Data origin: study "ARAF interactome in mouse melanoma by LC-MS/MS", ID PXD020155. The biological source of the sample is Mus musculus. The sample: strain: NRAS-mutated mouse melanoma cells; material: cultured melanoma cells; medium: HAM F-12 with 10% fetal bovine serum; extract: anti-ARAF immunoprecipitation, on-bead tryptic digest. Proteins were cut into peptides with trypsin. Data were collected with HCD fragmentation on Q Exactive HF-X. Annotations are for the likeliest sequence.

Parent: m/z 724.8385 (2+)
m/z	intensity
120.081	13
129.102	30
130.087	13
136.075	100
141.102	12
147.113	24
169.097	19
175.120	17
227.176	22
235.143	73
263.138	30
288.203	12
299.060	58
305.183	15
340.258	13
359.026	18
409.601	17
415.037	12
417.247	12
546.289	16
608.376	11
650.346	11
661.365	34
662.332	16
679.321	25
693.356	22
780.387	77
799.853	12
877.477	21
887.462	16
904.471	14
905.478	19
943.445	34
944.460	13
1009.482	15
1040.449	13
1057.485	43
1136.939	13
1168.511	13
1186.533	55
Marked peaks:
  120.081 imm(F)
  136.075 imm(Y)
  175.120 y1
  235.143 a2
  263.138 b2
  288.203 y2
  417.247 y3
  546.289 y4
  693.356 y5
  780.387 y6
  943.445 y7
  1040.449 y8-NH3
  1057.485 y8
  1168.511 y9-H2O
  1186.533 y9
Top hit: VYENYSFEELR
Certainty: almost certain, 99%
PTMs: none
Molecular formula: C66H93N15O22
Matched intensity: 53%
Cleavages seen: 9 of 10
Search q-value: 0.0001
Source protein: E3 ubiquitin-protein ligase MYCBP2 (Mycbp2, Q7TPH6)
Position in protein: 2373-2383
Protein's organism: Mus musculus
Observed mass: 1447.662 Da